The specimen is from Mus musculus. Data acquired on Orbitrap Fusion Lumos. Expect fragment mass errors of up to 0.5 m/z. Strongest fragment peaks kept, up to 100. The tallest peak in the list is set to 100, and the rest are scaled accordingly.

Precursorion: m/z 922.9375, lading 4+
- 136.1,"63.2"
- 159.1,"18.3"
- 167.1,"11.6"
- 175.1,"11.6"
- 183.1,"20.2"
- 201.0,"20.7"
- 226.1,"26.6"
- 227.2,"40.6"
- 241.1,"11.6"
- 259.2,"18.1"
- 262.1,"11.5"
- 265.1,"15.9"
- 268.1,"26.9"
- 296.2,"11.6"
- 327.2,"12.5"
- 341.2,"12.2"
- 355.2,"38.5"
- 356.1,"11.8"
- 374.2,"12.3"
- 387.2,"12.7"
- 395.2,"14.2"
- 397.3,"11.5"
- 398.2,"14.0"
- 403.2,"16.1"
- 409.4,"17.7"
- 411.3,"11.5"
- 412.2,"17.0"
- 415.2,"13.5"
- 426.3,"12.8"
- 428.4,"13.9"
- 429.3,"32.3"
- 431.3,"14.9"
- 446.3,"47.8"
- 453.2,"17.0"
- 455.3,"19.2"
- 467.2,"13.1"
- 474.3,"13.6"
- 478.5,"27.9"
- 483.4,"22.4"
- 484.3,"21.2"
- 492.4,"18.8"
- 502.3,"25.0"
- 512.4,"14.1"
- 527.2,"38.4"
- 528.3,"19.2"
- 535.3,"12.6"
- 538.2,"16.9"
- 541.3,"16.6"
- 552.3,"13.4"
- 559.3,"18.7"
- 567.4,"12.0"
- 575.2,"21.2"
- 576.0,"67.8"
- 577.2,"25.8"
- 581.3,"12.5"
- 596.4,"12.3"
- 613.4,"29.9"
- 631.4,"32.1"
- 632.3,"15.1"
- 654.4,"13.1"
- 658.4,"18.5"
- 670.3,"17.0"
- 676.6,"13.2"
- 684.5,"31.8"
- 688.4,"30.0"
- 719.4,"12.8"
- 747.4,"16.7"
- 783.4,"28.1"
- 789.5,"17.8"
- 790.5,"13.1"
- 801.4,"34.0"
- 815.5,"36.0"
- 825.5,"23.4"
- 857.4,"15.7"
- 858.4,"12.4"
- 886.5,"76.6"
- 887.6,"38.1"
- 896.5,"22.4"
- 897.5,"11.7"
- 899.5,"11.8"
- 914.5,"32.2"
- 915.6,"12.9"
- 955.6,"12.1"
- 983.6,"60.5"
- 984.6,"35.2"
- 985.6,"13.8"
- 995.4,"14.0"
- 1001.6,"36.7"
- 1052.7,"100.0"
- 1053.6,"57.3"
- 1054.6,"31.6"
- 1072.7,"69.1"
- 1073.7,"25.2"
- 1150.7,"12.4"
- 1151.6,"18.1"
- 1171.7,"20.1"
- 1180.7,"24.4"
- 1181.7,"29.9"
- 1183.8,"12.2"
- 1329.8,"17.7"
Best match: no confident match
Observed mass: 3687.721 Da